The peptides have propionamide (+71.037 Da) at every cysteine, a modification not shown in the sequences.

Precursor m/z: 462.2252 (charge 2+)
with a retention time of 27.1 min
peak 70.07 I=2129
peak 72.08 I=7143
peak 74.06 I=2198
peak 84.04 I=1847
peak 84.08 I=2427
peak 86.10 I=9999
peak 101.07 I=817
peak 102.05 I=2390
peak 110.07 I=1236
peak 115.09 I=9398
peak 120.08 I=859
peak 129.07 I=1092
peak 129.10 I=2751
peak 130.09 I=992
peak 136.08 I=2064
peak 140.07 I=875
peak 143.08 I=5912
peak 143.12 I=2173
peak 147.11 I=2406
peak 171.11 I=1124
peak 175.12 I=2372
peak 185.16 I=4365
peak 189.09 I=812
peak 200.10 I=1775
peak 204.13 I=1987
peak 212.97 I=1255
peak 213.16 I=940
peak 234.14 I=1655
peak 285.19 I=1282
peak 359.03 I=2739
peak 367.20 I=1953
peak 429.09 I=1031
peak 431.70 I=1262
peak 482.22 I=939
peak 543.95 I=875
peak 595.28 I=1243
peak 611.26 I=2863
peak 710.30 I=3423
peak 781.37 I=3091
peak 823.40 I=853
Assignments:
y1 +K: 147.11
y2 +G: 204.13
y3 +Y: 367.20
y4 +D: 482.22
y5 +E: 611.26
y7 +GL: 781.37
b2 +AA: 143.08
b3 +G: 200.10
y1-18: 129.10
y1-17: 130.09
a2: 115.09
int AG-28: 101.07
int AG: 129.07
int GL-28: 143.12
int GL: 171.11
immonium E-18: 84.04
immonium K-17: 84.08
immonium L/I: 86.10
immonium E: 102.05
immonium Y: 136.08
Top candidate: AAGLEDYGK [0.99]
Mods: none; Calculated monoisotopic mass: 922.4396 Da; Backbone bonds with an ion: 7 of 8; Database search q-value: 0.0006; Source protein: Acyl-CoA dehydrogenase family member 10 (LOC511425, A0AAA9TJ26)

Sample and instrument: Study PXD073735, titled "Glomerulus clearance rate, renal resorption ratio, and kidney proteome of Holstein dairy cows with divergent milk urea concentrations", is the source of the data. Taxon: Bos taurus. Sample details: strain: German Holstein; material: kidney cortex and medulla; medium: total mixed ration, 15% crude protein. Protease for the digest: trypsin. The mass spectrometer used for acquisition was Q Exactive HF.